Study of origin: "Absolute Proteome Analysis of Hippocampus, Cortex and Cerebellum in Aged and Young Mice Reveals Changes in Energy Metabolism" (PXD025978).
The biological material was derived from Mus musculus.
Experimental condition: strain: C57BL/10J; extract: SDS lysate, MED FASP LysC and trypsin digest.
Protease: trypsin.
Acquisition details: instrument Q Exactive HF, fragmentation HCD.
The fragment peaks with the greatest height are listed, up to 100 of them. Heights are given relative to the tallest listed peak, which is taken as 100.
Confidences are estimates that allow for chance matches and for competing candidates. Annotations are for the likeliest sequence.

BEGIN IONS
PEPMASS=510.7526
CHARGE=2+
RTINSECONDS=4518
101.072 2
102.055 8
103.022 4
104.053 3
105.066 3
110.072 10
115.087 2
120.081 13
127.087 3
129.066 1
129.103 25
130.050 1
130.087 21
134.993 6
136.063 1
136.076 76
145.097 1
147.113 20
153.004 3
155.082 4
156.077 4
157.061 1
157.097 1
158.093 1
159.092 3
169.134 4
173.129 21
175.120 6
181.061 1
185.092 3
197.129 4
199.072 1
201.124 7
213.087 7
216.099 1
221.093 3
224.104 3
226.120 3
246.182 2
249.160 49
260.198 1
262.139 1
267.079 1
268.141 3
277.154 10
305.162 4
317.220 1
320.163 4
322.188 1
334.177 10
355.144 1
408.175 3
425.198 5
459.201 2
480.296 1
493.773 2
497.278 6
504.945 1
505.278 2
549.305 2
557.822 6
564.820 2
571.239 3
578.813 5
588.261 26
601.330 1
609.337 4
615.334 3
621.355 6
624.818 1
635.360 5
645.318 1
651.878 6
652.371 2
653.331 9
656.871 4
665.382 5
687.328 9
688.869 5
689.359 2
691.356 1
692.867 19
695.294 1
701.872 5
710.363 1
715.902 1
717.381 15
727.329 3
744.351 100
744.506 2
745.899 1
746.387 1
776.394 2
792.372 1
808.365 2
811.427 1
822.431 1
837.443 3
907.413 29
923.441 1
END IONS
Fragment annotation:
| m/z | ion |
|---|---|
| 175.12 | y1 |
| 322.19 | y2 |
| 425.20 | y3 |
| 588.26 | y4 |
| 687.33 | y5 |
| 744.35 | y6 |
| 907.41 | y7 |
| 277.15 | b2 |
| 334.18 | b3 |
| 158.09 | y1-NH3 |
| 305.16 | y2-NH3 |
| 408.18 | y3-NH3 |
| 571.24 | y4-NH3 |
| 727.33 | y6-NH3 |
| 249.16 | a2 |
| 129.10 | internal GV-CO |
| 157.10 | internal GV |
| 221.09 | internal YG |
| 267.08 | internal YC |
| 320.16 | internal YGV |
| 120.08 | imm(F) |
| 136.08 | imm(Y) |
Peptide call: LYGVYCFR
Est. probability: 0.99
PTMs: none
Chemical formula: C49H69N11O11S
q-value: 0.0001
Protein: Hyaluronan and proteoglycan link protein 1 (Hapln1, Q9QUP5)
Neutral mass: 1019.491 Da